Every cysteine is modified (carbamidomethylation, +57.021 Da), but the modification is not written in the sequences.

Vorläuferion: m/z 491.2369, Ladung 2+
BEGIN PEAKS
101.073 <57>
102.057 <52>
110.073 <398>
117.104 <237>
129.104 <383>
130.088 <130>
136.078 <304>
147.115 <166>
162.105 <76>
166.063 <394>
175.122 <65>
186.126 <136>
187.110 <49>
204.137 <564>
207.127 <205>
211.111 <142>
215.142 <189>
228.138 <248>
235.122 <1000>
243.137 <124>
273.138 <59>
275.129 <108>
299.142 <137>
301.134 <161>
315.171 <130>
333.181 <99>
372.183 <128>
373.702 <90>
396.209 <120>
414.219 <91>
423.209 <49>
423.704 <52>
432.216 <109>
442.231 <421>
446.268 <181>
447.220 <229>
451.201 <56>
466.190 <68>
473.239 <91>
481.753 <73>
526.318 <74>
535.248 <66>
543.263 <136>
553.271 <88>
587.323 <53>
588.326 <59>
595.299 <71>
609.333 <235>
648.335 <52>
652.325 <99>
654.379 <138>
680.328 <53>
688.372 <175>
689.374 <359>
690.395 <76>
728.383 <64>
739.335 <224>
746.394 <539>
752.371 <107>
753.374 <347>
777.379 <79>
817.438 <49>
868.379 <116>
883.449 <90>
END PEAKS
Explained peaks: 147.115 y1 +K | 553.271 y4 +YQD | 739.335 y6 +AD | 868.379 y7 +E | 243.137 b2 +IE | 129.104 y1-H2O | 130.088 y1-NH3 | 215.142 a2 | 101.073 immonium Q | 102.057 immonium E | 136.078 immonium Y
Candidate: IEADYQDK
Chance of being right: 0.90
Mods: none
Formula: C42H64N10O17
Precursor mass error: +14.4 ppm
Species: Carnobacterium maltaromaticum
Observed mass: 980.459 Da
Order taken from the database: A3-D4, Y5-D7

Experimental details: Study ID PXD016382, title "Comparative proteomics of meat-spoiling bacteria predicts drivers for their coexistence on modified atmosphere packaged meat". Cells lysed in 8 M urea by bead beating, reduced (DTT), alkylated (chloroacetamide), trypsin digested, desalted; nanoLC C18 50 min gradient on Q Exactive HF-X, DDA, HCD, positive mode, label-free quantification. Sample conditions: material: bacterial cells; medium: meat simulation medium; time: exponential growth phase. Digestion: trypsin. MS2 spectra: HCD, acquired on Q Exactive HF-X.